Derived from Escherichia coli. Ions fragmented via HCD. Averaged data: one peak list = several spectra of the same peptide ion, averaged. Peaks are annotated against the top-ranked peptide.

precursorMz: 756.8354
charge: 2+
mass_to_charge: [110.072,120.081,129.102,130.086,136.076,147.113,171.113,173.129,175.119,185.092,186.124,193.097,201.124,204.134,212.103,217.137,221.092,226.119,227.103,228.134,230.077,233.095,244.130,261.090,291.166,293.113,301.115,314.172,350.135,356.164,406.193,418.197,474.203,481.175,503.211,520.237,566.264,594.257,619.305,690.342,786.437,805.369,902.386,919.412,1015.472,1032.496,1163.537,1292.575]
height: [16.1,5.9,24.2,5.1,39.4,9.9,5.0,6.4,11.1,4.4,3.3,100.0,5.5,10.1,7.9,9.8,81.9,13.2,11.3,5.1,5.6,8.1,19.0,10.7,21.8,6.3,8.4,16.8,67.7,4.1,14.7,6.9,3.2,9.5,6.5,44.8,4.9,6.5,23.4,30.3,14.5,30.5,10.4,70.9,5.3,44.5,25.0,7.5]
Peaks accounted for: y1+ at 147.11, y2+ at 204.13, y3+ at 291.17, y4+ at 406.19, y5+ at 520.24, y6+ at 619.31, y7+ at 690.34, y8+ at 805.37, y9+ at 919.41, y10+ at 1032.50, y11+ at 1163.54, y12+ at 1292.58, b2+ at 221.09, b3+ at 350.14, b4+ at 481.18, b5+ at 594.26, y1-H2O+ at 129.10, y1-NH3+ at 130.09, y2-H2O+ at 186.12, y5-NH3+ at 503.21, y9-NH3+ at 902.39, y10-NH3+ at 1015.47, a2+ at 193.10, a5+ at 566.26, int(AV) at 171.11, int(LN) at 228.13, int(ND) at 230.08, int(EM-CO) at 233.10, int(EM) at 261.09, int(YE) at 293.11, int(NDA) at 301.12, int(MLND) at 474.20, immonium Y at 136.08
Best hit: GYEMLNDAVNDSGK (99%)
Modified residues: none | Calculated monoisotopic mass: 1511.6562 Da | Protein: Cyclic di-GMP-binding protein (bcsB, P37652) | Location: 687-700 | Organism: Escherichia coli | Order not shown by the fragments: G1-Y2